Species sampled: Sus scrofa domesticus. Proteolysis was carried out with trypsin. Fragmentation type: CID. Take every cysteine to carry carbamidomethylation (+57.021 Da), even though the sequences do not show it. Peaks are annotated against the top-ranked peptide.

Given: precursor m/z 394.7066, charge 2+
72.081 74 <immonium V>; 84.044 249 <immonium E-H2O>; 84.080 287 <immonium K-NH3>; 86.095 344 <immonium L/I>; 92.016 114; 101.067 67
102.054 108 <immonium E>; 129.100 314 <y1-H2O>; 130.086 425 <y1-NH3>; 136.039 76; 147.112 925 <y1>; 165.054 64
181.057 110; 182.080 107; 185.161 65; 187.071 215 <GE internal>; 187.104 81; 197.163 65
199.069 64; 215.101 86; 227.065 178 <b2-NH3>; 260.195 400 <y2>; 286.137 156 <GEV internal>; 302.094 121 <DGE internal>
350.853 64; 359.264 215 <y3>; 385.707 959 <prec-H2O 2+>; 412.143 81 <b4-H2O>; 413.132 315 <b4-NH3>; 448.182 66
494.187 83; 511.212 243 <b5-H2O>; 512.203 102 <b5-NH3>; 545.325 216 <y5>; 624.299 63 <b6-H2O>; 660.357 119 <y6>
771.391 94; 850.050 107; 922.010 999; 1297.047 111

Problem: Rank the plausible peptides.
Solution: QDGEVLK
Chance of being right: 0.99